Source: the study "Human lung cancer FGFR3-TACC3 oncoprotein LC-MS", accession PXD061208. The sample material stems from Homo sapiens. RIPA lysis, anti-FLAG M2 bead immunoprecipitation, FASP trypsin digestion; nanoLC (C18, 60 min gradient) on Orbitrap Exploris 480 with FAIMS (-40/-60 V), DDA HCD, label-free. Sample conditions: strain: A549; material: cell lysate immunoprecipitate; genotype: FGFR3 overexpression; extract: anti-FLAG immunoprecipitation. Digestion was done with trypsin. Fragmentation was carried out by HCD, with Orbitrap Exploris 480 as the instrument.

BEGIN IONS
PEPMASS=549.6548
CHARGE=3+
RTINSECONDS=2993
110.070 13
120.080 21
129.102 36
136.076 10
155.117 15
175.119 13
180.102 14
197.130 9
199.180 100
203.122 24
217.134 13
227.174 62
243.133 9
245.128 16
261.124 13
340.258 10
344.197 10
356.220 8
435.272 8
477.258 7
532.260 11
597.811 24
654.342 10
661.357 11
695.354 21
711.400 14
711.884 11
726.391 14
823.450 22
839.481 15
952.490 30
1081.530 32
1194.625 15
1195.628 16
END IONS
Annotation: [(175.119, "y1+ +R"), (435.272, "y3+ +IF"), (695.354, "y5+ +EM"), (823.450, "y6+ +K"), (952.490, "y7+ +E"), (1081.530, "y8+ +E"), (1194.625, "y9+ +L"), (597.811, "y9++"), (227.174, "b2+ +IL"), (340.258, "b3+ +L"), (532.260, "y8-H2O++"), (199.180, "a2+"), (243.133, "LE internal"), (356.220, "LLE internal"), (120.080, "F immonium"), (1195.628, "y9+ 13C")]
Best hit: ILLLLEEKEMIFR (confidence 99%)
Mods: none
Theoretical neutral mass: 1645.9477 Da
Precursor mass error: -3.1 ppm
Explained intensity: 61%
Cleavages seen: 9 of 12
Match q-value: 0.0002
Protein: A-kinase anchor protein 13 (AKAP13, Q12802)
Neutral mass: 1645.943 Da
Stretches of unproven order: E9-M10, I11-F12